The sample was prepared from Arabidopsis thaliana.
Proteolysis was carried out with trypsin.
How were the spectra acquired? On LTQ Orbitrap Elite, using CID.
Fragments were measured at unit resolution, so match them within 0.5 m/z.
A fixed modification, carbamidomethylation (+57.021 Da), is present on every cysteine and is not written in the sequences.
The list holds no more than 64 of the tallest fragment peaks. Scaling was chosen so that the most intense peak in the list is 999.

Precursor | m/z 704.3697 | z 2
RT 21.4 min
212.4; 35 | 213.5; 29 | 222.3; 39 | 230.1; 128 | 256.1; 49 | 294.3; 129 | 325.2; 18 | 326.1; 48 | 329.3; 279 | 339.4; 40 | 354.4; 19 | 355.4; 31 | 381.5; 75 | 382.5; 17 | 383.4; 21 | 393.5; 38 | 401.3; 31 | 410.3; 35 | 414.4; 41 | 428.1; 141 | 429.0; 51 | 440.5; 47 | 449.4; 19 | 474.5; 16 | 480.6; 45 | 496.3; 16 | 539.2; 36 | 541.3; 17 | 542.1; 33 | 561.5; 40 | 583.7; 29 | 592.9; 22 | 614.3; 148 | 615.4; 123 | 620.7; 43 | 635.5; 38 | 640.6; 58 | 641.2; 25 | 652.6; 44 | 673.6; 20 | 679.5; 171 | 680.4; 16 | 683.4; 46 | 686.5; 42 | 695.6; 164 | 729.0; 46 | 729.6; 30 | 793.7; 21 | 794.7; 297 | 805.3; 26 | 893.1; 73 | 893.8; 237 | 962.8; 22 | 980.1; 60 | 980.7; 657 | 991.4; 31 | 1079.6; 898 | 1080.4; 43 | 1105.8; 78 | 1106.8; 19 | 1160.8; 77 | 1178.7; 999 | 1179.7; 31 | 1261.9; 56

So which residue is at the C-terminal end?
K, that is, lysine.

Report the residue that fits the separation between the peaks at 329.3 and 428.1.
The step is 98.8; valine (V) has residue mass 99.1 and matches it.

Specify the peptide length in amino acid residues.
It contains 14 residues.

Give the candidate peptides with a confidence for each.
TKVVSVDSSSDGVK
How sure: very strong
Lower-ranked matches: none found

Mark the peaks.
679.5 y7
794.7 y8
893.8 y9
980.7 y10
1079.6 y11
1178.7 y12
230.1 b2
329.3 b3
428.1 b4
614.3 b6
729.6 b7
1105.8 b11
401.3 y4-NH3
1160.8 y12-H2O
212.4 b2-H2O
410.3 b4-H2O
695.6 precursor-H2O++
429.0 b4 isotope
680.4 y7 isotope
1080.4 y11 isotope
1106.8 b11 isotope
1179.7 y12 isotope

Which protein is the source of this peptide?
Dihydrolipoyl dehydrogenase 1, mitochondrial (LPD1, Q9M5K3), residues 276 to 289 (not unique: other genes encoding it, 1).

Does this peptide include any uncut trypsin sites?
The enzyme failed to cut after K2, giving a count of 1.

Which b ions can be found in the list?
b2, b3, b4, b6, b7 and b11.